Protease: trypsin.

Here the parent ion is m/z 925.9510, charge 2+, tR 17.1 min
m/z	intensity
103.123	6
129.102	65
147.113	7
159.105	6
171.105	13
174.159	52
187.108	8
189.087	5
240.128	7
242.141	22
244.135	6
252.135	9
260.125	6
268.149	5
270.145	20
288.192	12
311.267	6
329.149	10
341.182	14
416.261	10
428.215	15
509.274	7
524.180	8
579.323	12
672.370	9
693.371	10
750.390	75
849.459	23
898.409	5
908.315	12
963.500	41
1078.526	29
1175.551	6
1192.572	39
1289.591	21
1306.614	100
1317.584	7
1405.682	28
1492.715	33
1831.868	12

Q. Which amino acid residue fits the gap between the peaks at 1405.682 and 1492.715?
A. The spacing of 87.033 matches serine (S), whose residue mass is 87.032.

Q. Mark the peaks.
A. {"y3": 416.261, "y4": 579.323, "y5": 693.371, "y6": 750.390, "y7": 849.459, "y8": 963.500, "y9": 1078.526, "y10": 1192.572, "y11": 1306.614, "y12": 1405.682, "y13": 1492.715, "b2": 187.108, "y10-NH3": 1175.551, "y11-NH3": 1289.591, "b3-H2O": 270.145, "b4-H2O": 341.182, "b5-H2O": 428.215, "internal-ST": 189.087, "internal-STA": 260.125}

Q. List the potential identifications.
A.
  VSTASVNNDNVGNYQLR - 0.99